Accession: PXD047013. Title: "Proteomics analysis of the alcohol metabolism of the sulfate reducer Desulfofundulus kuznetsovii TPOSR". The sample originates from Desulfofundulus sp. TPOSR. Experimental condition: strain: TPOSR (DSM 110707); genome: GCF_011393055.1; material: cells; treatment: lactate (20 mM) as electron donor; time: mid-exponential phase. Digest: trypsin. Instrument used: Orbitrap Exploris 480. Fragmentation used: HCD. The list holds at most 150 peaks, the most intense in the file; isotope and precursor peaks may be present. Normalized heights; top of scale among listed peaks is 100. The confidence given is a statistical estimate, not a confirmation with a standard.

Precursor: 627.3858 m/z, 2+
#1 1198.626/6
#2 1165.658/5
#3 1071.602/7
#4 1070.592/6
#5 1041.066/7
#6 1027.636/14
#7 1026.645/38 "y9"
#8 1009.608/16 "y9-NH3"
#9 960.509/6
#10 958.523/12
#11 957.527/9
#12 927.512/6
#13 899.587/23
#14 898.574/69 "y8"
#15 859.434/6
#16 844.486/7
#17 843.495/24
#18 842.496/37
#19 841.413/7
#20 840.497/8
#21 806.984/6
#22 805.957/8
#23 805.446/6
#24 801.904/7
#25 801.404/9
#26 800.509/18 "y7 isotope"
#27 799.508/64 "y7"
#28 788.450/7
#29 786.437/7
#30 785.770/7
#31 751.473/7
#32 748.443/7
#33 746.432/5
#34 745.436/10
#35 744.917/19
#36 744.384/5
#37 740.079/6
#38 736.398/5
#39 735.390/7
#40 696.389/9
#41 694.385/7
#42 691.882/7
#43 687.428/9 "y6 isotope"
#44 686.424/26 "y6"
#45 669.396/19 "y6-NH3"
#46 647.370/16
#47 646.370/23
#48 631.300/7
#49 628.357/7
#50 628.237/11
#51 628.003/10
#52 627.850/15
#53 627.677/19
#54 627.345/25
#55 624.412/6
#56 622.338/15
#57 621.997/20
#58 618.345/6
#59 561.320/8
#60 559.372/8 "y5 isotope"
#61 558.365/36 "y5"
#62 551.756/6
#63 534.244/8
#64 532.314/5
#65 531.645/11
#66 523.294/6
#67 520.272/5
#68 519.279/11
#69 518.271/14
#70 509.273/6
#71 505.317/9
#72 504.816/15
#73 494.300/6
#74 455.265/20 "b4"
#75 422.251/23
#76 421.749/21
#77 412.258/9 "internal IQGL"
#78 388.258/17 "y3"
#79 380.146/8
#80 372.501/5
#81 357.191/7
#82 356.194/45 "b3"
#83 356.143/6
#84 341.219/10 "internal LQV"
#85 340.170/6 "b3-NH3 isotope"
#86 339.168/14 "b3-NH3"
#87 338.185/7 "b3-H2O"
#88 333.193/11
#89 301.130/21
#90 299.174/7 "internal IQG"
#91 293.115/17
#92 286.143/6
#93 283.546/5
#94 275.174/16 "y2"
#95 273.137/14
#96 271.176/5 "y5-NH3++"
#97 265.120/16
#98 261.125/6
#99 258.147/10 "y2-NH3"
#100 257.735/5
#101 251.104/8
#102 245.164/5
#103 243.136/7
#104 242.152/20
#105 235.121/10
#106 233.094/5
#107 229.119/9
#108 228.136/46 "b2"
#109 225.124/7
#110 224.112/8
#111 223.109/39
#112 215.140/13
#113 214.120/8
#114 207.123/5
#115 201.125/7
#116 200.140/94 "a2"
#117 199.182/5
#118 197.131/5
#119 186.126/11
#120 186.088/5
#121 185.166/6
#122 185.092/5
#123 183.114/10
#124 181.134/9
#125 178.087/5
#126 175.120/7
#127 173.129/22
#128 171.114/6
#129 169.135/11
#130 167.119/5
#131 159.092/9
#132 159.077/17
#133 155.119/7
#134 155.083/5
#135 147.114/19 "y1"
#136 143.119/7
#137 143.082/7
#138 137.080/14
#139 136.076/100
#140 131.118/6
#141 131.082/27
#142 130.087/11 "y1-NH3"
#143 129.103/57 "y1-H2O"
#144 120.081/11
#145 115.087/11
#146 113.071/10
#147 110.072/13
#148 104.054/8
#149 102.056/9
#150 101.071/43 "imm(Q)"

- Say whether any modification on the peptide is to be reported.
  No reportable modification.

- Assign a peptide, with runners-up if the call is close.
  NLQVIQGLIQK [near certain]
Looks chimeric with: ASYEINPHGPNQPIKLEGLIDPVKGQWK (5+, m/z 626.54): b2 159.077, y2 333.193, y4 518.271, y5 646.370, y6 745.436, y7 842.496, y8 957.527